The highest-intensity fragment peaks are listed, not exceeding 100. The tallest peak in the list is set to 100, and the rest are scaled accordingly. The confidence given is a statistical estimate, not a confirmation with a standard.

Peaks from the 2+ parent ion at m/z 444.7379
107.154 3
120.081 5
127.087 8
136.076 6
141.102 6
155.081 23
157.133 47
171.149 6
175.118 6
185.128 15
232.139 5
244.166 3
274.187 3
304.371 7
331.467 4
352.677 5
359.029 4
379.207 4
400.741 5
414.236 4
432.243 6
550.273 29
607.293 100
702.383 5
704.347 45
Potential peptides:
1. LAPGGNFGR [very high]
Elemental formula: C39H61N13O11
Error: -0.1 ppm
Matched intensity: 82%
Cleavages seen: 6 of 8
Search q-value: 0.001
What each peak is: F immonium 120.081, internal-PG-CO 127.087, internal-PG 155.081, a2 157.133, y1 175.118, b2 185.128, y2 232.139, y7(2+) 352.677, y3 379.207, y5 550.273, y6 607.293, y7 704.347

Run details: Sample: Prorocentrum donghaiense. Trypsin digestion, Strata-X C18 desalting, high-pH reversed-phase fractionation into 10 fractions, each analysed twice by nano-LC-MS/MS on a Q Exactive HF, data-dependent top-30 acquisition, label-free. Sample details: material: cells (field phytoplankton); setting: coastal sea, dinoflagellate bloom area; extract: tryptic peptides, high-pH reversed-phase fraction. Protease: trypsin. Instrument: Q Exactive HF, HCD.